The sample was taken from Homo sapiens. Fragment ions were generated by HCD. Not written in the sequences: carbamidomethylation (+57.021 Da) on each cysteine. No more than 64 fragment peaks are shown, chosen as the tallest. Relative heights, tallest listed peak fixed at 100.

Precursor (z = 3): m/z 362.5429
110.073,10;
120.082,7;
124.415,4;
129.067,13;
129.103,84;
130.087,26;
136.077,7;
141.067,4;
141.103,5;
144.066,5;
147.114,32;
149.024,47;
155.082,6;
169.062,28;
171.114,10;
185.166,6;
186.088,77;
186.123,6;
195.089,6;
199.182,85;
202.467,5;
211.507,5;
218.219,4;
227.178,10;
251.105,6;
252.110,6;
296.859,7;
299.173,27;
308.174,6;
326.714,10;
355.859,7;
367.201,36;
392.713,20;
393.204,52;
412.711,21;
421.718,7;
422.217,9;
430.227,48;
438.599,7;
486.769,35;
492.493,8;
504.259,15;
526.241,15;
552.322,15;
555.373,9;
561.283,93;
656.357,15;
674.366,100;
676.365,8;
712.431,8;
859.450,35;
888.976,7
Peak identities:
147.114 → y1
367.201 → y3
504.259 → y4
561.283 → y5
674.366 → y6
859.450 → y8
430.227 → y8++
486.769 → y9++
227.178 → b2
129.103 → y1-H2O
130.087 → y1-NH3
393.204 → y7-NH3++
421.718 → y8-NH3++
199.182 → a2
171.114 → internal LG
186.088 → internal GQ
195.089 → internal GH
252.110 → internal GHG
299.173 → internal LGQ
308.174 → internal IGH
110.073 → immonium H
136.077 → immonium Y
Candidate sequences:
  ILGQIGHGYK (prob. 99%)
Mods: none; Formula: C50H80N14O13; Precursor mass error: +3.6 ppm; From protein: Short/branched chain specific acyl-CoA dehydrogenase, mitochondrial (ACADSB, P45954); Location: 275-284; Neutral mass: 1084.607 Da; Stretches of unproven order: G3-Q4, G8-Y9